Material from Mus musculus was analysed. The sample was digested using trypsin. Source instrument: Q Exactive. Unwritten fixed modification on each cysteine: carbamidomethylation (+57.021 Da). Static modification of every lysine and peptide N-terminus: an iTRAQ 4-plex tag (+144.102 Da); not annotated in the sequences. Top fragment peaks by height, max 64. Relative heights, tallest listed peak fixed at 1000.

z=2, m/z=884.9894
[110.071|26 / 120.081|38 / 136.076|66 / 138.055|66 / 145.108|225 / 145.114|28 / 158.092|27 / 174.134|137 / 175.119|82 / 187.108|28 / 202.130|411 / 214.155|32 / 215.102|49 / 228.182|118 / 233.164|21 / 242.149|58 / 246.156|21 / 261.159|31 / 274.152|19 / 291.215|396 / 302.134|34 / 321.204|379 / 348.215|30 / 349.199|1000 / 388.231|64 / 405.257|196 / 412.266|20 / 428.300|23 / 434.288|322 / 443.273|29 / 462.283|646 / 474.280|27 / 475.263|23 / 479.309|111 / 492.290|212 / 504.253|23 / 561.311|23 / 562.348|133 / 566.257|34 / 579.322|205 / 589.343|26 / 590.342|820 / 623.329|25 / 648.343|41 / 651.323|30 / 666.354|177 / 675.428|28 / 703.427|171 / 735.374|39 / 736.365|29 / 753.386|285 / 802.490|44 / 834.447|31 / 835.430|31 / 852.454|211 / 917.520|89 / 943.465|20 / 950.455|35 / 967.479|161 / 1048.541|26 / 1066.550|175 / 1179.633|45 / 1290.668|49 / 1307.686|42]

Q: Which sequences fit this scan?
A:
  GFIQIVDVSSSSNK (prob. 99%)

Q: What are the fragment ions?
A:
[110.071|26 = none / 120.081|38 = Imm-F / 136.076|66 = none / 138.055|66 = none / 145.108|225 = intact tag / 145.114|28 = none / 158.092|27 = none / 174.134|137 = a1 / 175.119|82 = none / 187.108|28 = VS internal / 202.130|411 = b1 / 214.155|32 = IQ-CO internal / 215.102|49 = VD internal / 228.182|118 = none / 233.164|21 = FI-CO internal / 242.149|58 = IQ internal / 246.156|21 = none / 261.159|31 = FI internal / 274.152|19 = none / 291.215|396 = y1 / 302.134|34 = DVS internal / 321.204|379 = a2 / 348.215|30 = none / 349.199|1000 = b2 / 388.231|64 = y2-NH3 / 405.257|196 = y2 / 412.266|20 = none / 428.300|23 = none / 434.288|322 = a3 / 443.273|29 = none / 462.283|646 = b3 / 474.280|27 = y3-H2O / 475.263|23 = y3-NH3 / 479.309|111 = none / 492.290|212 = y3 / 504.253|23 = none / 561.311|23 = y4-H2O / 562.348|133 = a4 / 566.257|34 = none / 579.322|205 = y4 / 589.343|26 = none / 590.342|820 = b4 / 623.329|25 = none / 648.343|41 = y5-H2O / 651.323|30 = none / 666.354|177 = y5 / 675.428|28 = a5 / 703.427|171 = b5 / 735.374|39 = y6-H2O / 736.365|29 = y6-NH3 / 753.386|285 = y6 / 802.490|44 = b6 / 834.447|31 = y7-H2O / 835.430|31 = y7-NH3 / 852.454|211 = y7 / 917.520|89 = b7 / 943.465|20 = none / 950.455|35 = y8-NH3 / 967.479|161 = y8 / 1048.541|26 = y9-H2O / 1066.550|175 = y9 / 1179.633|45 = y10 / 1290.668|49 = y11-NH3 / 1307.686|42 = y11]

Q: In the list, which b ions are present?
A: b1, b2, b3, b4, b5, b6 and b7.